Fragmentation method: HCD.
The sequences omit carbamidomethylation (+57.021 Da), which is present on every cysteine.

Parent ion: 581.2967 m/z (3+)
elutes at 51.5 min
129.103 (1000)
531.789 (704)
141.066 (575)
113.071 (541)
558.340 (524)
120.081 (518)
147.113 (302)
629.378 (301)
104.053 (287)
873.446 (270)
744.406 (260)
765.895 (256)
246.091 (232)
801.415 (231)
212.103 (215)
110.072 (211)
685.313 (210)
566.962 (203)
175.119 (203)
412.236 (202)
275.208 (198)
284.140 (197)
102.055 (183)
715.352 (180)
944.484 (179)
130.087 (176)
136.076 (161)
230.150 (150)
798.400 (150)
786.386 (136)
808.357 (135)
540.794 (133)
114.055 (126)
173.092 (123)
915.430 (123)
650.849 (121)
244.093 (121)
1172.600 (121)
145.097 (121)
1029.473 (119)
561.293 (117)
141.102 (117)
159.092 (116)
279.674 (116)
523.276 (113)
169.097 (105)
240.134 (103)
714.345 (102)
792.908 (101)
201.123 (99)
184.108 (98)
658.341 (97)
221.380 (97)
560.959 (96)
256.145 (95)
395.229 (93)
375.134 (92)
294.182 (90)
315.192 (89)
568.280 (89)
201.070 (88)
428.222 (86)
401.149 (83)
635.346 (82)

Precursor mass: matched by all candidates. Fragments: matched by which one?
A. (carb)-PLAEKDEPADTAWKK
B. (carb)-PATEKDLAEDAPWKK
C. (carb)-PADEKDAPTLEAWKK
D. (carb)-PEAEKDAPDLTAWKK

B, i.e. (carb)-PATEKDLAEDAPWKK.

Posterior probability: 99%
Peaks accounted for: 102.055 immonium E, 113.071 a1, 129.103 y1-H2O, 130.087 y1-NH3, 141.066 b1, 141.102 AP-CO internal, 145.097 AT-CO internal, 147.113 y1, 159.092 immonium W, 169.097 AP internal, 173.092 AT internal, 184.108 a2, 212.103 b2, 256.145 PW-CO internal, 275.208 y2, 279.674 y4++, 284.140 PW internal, 315.192 y5++, 412.236 PWK internal, 428.222 y7-H2O++, 558.340 y4, 629.378 y5, 650.849 y11++, 685.313 b6, 744.406 y6, 765.895 y13++, 798.400 b7, 801.415 y14++, 873.446 y7, 944.484 y8, 1172.600 y10